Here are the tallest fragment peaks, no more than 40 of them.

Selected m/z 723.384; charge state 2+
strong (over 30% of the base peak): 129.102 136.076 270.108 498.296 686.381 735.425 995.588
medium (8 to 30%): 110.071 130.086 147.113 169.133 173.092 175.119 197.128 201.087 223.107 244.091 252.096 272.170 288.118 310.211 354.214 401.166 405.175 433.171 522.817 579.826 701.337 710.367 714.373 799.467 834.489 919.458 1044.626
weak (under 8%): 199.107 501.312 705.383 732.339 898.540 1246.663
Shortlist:
#1 EASYPVLPQKGEK (confidence 0.99)
Mods: none
Chemical formula: C65H104N16O21
Monoisotopic mass: 1444.7562 Da
Bonds covered: 7 of 12
From protein: Methionine--tRNA ligase, cytoplasmic (100118578, A0A7M7LKN2)
Protein's organism: Nasonia vitripennis
Identified fragments:
y9	995.588
y6	686.381
Y immonium	136.076
b3-H2O	270.108
y1-H2O	129.102
y9++	498.296
b3	288.118
y7	799.467
PVL internal	310.211
b2	201.087
PV internal	197.128
precursor-H2O++	714.373
b4-H2O	433.171
PV-CO internal	169.133
y10++	579.826
PQK internal	354.214
y1	147.113
y1-NH3	130.086
a2	173.092
y8	898.540

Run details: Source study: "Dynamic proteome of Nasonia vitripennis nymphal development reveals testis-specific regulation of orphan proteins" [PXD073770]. Sample from Nasonia vitripennis. The proteins were cleaved with trypsin. Recorded on Q Exactive HF.